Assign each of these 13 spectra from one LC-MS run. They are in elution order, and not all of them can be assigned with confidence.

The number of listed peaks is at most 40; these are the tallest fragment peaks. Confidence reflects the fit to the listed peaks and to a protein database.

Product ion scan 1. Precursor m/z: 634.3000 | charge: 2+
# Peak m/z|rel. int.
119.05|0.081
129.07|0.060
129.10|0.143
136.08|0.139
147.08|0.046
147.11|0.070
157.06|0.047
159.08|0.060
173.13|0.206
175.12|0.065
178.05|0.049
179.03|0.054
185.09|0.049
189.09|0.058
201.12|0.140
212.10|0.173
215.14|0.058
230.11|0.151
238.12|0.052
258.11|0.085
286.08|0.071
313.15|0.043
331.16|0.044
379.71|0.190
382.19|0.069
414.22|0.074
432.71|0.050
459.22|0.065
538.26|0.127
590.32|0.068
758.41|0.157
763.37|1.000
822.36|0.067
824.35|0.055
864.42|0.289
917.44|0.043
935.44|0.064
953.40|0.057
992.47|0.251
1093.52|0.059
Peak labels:
  129.07 internal-GA
  147.08 a2
  157.06 b2-H2O
  159.08 internal-TG
  175.12 y1
  189.09 internal-ST
  212.10 internal-TGA-H2O
  230.11 internal-TGA
  258.11 b3-H2O
  331.16 internal-TGAT
  382.19 y6²⁺
  432.71 y7²⁺
  459.22 y8-H2O²⁺
  538.26 y4
  763.37 y6
  864.42 y7
  917.44 y8-H2O
  935.44 y8
  992.47 y9
  1093.52 y10
Peptide matches:
#1 SSTGATPQN[+0.9840]FTR	medium, 80%
#2 SSTGATPQ[+0.9840]NFTR	very low, 10%
The doubt is over which residue is modified.
Protein's organism: Dictyostelium discoideum

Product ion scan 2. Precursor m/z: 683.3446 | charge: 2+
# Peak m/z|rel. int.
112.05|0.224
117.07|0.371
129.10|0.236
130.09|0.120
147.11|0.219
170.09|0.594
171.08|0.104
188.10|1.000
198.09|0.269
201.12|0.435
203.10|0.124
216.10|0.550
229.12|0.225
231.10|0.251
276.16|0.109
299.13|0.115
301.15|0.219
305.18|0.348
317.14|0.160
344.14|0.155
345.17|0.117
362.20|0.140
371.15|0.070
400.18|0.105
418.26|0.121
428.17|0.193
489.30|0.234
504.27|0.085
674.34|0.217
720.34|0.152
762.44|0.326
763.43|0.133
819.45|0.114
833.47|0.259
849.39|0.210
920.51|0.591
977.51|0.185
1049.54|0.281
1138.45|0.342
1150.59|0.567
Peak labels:
  117.07 a1
  129.10 y1-H2O
  130.09 y1-NH3
  147.11 y1
  188.10 a2
  198.09 b2-H2O
  201.12 y2-NH3
  203.10 internal-TE-CO
  216.10 b2
  231.10 internal-TE
  299.13 b3-H2O
  305.18 y3
  317.14 b3
  345.17 internal-ASSV
  418.26 y4
  428.17 b4-H2O
  489.30 y5
  674.34 precursor-H2O²⁺
  762.44 y8
  833.47 y9
  920.51 y10
  1049.54 y11
  1150.59 y12
Peptide matches:
#1 [+57.0215]-SATESASSVAISAK	low, 60%

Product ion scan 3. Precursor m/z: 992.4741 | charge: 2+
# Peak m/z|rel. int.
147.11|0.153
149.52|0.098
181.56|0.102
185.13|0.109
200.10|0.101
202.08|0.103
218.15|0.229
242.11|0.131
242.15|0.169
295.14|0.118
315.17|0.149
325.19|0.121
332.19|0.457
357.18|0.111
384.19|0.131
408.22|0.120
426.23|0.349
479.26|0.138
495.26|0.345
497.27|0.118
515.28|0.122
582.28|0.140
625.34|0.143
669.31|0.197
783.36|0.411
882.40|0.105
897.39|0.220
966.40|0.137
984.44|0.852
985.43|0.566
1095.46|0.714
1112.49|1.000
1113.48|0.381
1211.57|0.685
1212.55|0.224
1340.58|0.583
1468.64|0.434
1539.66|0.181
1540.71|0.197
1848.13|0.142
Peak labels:
  147.11 y1
  185.13 b2
  200.10 internal-AQ
  202.08 internal-SN
  218.15 y2
  242.15 b3
  315.17 y3-NH3
  325.19 b4-H2O
  332.19 y3
  357.18 internal-QEV
  426.23 b5-H2O
  495.26 y4
  497.27 b6-H2O
  515.28 b6
  582.28 y5
  625.34 b7-H2O
  669.31 y6
  783.36 y7
  897.39 y8
  984.44 y9
  1095.46 y10-NH3
  1112.49 y10
  1211.57 y11
  1340.58 y12
  1468.64 y13
Peptide matches:
#1 LAGTTAQEVQSNNSSYNAK at M+1	high, 99%
Matched intensity: 74% | Bonds covered: 15 of 18 | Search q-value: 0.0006 | Protein's organism: Dictyostelium discoideum

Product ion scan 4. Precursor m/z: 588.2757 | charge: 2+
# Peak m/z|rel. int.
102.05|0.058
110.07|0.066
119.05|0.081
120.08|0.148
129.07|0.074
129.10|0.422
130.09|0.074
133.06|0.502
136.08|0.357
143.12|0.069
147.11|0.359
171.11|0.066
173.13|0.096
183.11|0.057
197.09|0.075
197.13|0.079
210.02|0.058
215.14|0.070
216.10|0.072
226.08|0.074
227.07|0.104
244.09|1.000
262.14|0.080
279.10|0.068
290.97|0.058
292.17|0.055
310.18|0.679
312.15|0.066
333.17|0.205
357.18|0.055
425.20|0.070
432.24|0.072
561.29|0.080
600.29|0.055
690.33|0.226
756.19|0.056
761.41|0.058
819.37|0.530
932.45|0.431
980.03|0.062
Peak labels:
  102.05 immonium E
  129.10 y1-H2O
  130.09 y1-NH3
  143.12 internal-VA-CO
  147.11 y1
  171.11 internal-VA
  216.10 a2
  226.08 b2-H2O
  227.07 b2-NH3
  244.09 b2
  262.14 y2
  333.17 y3
  357.18 b3
  432.24 y4
  561.29 y5
  690.33 y6
  819.37 y7
  932.45 y8
Peptide matches:
#1 DQIEEEVAS[+27.9949]K	fairly high, 90%
Matched intensity: 58% | Bonds covered: 8 of 9 | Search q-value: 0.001 | Protein's organism: Dictyostelium discoideum

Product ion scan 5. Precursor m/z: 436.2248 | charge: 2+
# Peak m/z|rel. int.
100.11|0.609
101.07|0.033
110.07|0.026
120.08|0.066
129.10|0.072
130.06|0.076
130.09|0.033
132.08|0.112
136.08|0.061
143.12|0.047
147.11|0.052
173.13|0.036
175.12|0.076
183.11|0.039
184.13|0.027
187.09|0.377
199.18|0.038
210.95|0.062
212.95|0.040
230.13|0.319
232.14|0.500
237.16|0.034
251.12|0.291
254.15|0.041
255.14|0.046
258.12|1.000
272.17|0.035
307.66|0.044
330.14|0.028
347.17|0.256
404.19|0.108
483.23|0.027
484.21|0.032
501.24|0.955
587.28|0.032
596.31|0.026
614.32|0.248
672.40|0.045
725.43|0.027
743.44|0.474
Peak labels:
  175.12 y1
  230.13 a2
  232.14 y2
  251.12 y5²⁺
  258.12 b2
  307.66 y6²⁺
  330.14 y3-NH3
  347.17 y3
  404.19 y4
  484.21 y5-NH3
  501.24 y5
  614.32 y6
Peptide matches:
#1 AWLPGN[+0.9840]GR	high, 99%
Matched intensity: 60% | Bonds covered: 6 of 7 | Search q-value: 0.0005 | Protein's organism: Dictyostelium discoideum

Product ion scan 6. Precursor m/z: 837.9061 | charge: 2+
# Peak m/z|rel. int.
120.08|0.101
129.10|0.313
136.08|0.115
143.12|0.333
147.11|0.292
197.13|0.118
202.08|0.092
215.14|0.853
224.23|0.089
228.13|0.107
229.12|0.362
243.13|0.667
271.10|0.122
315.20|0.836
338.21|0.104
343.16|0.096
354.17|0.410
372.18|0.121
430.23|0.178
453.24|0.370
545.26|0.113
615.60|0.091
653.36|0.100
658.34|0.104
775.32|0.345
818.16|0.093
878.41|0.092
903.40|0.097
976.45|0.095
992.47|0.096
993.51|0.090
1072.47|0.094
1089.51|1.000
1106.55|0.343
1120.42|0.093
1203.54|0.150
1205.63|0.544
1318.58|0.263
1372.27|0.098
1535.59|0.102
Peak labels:
  129.10 y1-H2O
  136.08 immonium Y
  147.11 y1
  215.14 a2
  229.12 internal-ID
  243.13 b2
  315.20 y3
  338.21 b3-H2O
  343.16 internal-IDN
  430.23 y4
  545.26 y10²⁺
  658.34 y6
  992.47 y9
  1089.51 y10
  1318.58 y12
Peptide matches:
#1 EIIDNPNGYEVDPAK at M+1	high, 99%
Matched intensity: 56% | Bonds covered: 8 of 14 | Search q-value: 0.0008 | Protein's organism: Dictyostelium discoideum

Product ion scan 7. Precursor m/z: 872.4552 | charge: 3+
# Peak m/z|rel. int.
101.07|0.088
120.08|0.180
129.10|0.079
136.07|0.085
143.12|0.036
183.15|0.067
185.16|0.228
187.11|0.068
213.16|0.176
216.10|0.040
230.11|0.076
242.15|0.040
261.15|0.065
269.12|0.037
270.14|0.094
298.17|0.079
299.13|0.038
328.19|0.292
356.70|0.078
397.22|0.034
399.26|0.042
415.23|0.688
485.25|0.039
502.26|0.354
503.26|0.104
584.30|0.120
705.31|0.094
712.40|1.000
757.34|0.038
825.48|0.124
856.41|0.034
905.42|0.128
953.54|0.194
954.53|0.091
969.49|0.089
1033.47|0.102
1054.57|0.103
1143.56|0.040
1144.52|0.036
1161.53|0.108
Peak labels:
  101.07 immonium Q
  120.08 immonium F
  129.10 y1-H2O
  185.16 a2
  213.16 b2
  216.10 internal-SQ
  230.11 internal-QT
  242.15 internal-LQ
  261.15 y2
  269.12 internal-PGN
  298.17 internal-PIS
  328.19 b3
  356.70 y7²⁺
  397.22 y4-H2O
  415.23 y4
  502.26 y5
  503.26 internal-NLQF
  712.40 y7
  825.48 y8
  856.41 b8
  953.54 y10
  969.49 b9
  1054.57 y11
Peptide matches:
#1 VIDVNSNNLQFTSQTGAIPISPGNK at M+1	fairly high, 90%
Matched intensity: 77% | Bonds covered: 11 of 24 | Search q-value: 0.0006 | Protein's organism: Dictyostelium discoideum

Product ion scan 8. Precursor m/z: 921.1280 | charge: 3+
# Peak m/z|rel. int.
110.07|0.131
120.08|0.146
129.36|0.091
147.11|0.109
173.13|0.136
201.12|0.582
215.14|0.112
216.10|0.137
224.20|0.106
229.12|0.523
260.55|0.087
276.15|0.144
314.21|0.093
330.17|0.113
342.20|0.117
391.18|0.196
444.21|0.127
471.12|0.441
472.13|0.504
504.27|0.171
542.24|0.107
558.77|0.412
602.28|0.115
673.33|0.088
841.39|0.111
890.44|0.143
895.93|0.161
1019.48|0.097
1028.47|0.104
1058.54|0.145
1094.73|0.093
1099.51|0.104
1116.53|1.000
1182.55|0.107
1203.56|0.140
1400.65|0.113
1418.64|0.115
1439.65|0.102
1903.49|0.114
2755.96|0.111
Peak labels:
  147.11 y1
  201.12 a2
  215.14 internal-TI
  216.10 internal-NT
  229.12 b2
  276.15 y2
  330.17 b3
  342.20 internal-LDI
  391.18 y3
  504.27 y4
  542.24 b5-H2O
  558.77 y10²⁺
  602.28 y11²⁺
  673.33 b6
  890.44 y8
  1019.48 y9
  1099.51 b10-NH3
  1116.53 b10
  1203.56 y11
  1400.65 y13-H2O
  1418.64 y13
Peptide matches:
#1 VETETINTLDIITNSPEGSEILDEK at M+1	high, 98%
Matched intensity: 61% | Bonds covered: 13 of 24 | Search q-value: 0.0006 | Protein's organism: Dictyostelium discoideum

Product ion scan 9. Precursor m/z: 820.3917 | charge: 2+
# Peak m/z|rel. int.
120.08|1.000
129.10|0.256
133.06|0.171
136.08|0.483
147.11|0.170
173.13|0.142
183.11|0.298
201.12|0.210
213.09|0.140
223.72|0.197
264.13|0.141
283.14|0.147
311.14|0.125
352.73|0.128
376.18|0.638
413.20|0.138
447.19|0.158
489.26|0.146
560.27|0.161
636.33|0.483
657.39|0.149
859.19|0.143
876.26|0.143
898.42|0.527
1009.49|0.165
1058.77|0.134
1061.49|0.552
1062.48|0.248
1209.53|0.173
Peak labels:
  120.08 immonium F
  129.10 y1-H2O
  136.08 immonium Y
  147.11 y1
  173.13 a2
  183.11 b2-H2O
  201.12 b2
  283.14 internal-FY-CO
  311.14 internal-FY
  376.18 y3
  413.20 b4-H2O
  489.26 y4
  560.27 b5-H2O
  636.33 y5
  898.42 y7
  1061.49 y8
Peptide matches:
#1 LSETFYFDFINDK at M+1	high, 99%
Matched intensity: 72% | Bonds covered: 7 of 12 | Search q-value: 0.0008 | Protein's organism: Dictyostelium discoideum

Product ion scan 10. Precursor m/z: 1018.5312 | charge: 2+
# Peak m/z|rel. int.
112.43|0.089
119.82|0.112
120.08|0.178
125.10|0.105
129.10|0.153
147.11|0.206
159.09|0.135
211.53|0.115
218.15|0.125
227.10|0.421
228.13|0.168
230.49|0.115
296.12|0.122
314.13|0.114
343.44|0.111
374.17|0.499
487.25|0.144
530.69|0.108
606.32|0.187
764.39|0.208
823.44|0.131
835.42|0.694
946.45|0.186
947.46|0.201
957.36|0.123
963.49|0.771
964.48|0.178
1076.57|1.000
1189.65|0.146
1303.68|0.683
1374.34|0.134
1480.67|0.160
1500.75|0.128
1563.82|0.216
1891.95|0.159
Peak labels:
  120.08 immonium F
  129.10 y1-H2O
  147.11 y1
  159.09 immonium W
  218.15 y2
  227.10 internal-PE
  228.13 internal-LN
  314.13 internal-SPE
  374.17 internal-PEF
  606.32 y5
  764.39 y7
  835.42 y8
  946.45 y9-NH3
  947.46 y9-NH3 M+1
  963.49 y9
  1076.57 y10
  1189.65 y11
  1303.68 y12
  1563.82 y14
Peptide matches:
#1 ASSPEFLNLLQAGTTTWAK at M+1	high, 99%
Matched intensity: 76% | Bonds covered: 10 of 18 | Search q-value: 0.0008 | Protein's organism: Dictyostelium discoideum

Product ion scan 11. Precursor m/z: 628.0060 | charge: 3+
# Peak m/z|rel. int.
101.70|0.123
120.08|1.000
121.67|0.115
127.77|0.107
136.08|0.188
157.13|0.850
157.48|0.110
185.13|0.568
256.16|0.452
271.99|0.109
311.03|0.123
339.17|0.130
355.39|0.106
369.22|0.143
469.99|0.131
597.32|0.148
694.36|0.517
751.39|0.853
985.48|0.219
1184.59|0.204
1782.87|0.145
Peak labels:
  120.08 immonium F
  157.13 a2
  185.13 b2
  256.16 b3
  339.17 y5-NH3²⁺
  597.32 y4
  694.36 y5
  751.39 y6
  985.48 y8
  1184.59 y10
Peptide matches:
#1 AIAIQSIAQSFGPQFFR at M+1	fairly high, 90%
Matched intensity: 78% | Bonds covered: 7 of 16 | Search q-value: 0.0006 | Protein's organism: Dictyostelium discoideum

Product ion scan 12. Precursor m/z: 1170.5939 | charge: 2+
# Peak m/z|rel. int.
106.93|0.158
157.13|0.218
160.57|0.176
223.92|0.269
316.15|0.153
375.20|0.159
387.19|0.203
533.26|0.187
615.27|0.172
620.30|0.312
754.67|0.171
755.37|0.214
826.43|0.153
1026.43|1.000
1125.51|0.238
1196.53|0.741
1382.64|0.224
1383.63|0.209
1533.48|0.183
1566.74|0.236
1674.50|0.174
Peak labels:
  157.13 a2
  375.20 y3
  387.19 b4
  533.26 y5
  620.30 y6
  755.37 b8-H2O
  826.43 b9-H2O
  1026.43 y10
  1125.51 y11
  1196.53 y12
  1382.64 y14
  1566.74 y16
Peptide matches:
#1 AISDLSSVALSVAVGSFDSSANNK at M+1	fairly high, 90%
Matched intensity: 70% | Bonds covered: 9 of 23 | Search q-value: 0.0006 | Protein's organism: Dictyostelium discoideum

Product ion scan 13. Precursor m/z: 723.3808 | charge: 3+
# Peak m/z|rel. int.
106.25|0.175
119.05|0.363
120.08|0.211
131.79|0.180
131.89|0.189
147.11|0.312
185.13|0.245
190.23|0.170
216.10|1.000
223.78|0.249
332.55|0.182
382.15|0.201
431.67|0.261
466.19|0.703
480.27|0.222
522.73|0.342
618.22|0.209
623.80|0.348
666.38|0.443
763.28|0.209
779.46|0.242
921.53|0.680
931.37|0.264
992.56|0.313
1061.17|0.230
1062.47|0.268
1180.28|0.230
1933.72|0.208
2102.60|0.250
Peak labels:
  147.11 y1
  480.27 y4
  666.38 y6
  763.28 b7
  779.46 y7
  921.53 y9
  931.37 b9-H2O
  992.56 y10
  1062.47 b10
Peptide matches:
#1 SM[+15.9949]EEAAQVSIIAAALVSGYLK at M+1	fairly high, 90%
Matched intensity: 33% | Bonds covered: 8 of 20 | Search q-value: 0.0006 | Protein's organism: Dictyostelium discoideum

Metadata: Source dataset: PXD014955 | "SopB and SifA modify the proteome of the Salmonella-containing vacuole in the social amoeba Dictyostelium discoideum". Species in the dataset: Dictyostelium discoideum and Salmonella enterica subsp. enterica serovar Typhimurium str. 14028S. Sample conditions: fraction: gel slice 2. Enzyme: trypsin. Instrument: Q Exactive; fragmentation: HCD.